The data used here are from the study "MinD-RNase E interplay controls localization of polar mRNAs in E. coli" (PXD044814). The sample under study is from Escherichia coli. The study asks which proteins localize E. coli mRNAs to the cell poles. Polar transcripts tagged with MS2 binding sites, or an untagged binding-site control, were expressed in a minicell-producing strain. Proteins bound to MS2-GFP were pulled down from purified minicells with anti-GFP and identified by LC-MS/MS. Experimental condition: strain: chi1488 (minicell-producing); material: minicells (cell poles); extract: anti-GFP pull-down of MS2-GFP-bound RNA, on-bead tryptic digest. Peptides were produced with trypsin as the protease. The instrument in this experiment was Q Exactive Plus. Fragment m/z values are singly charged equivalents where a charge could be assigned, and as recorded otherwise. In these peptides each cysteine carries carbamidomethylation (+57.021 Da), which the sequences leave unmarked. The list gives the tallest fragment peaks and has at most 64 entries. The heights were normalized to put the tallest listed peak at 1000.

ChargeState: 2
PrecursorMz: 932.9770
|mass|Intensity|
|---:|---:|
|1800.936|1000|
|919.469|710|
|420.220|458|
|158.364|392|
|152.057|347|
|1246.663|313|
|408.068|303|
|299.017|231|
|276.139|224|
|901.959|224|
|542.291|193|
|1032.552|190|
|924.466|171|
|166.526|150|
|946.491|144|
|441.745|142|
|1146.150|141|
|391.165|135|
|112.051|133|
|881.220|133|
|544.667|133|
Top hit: M[+15.9949]KDIDTLISNNALWSK (confidence 90%)
Modifications: oxidation on M1
Theoretical neutral mass: 1863.9400 Da
Bond coverage: 6 of 15
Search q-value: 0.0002
Source protein: Carbonic anhydrase 2 (can, P61517)
Location: 1-16
Taxon: Escherichia coli
Precursor neutral mass: 1863.939 Da
Residues whose order the peaks leave open: M1-K2, I4-D5, T6-L7, S9-L13, W14-K16
Labelled peaks: b2+ (276.139), b3+ (391.165), y3+ (420.220), y8+ (919.469), parent-NH3++ (924.466), b8+ (946.491), y9+ (1032.552), y11+ (1246.663)